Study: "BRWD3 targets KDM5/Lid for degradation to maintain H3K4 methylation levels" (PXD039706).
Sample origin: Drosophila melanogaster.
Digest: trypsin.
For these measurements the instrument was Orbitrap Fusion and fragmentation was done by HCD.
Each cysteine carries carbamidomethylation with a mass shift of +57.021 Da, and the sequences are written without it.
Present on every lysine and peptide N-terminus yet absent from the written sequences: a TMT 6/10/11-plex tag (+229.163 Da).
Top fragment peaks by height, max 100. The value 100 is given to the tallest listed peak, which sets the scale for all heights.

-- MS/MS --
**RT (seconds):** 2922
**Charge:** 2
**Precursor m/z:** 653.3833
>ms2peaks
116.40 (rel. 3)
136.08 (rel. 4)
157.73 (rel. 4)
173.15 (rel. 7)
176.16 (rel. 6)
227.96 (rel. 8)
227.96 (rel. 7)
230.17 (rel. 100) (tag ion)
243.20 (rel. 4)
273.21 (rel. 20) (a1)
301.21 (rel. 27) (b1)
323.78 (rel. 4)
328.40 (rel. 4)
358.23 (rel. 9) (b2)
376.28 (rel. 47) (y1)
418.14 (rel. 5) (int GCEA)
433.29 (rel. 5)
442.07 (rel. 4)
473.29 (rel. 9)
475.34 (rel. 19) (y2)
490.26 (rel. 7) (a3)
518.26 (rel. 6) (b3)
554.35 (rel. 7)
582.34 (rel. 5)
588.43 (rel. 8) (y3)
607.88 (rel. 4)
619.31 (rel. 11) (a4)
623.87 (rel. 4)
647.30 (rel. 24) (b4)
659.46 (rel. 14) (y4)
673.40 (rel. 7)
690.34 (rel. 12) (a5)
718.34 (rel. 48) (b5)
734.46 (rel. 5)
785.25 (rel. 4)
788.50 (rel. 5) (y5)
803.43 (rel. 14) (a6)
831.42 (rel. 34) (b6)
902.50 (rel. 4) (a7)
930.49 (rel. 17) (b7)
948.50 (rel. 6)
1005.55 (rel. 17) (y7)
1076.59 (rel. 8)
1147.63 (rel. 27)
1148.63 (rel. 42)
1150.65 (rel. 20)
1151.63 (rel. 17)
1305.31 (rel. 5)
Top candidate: AGCEALVK (0.99)
Mods: only the fixed ones | Molecular formula: C51[13C]8H102N12[15N]2O16S | Backbone bonds with an ion: 7 of 7 | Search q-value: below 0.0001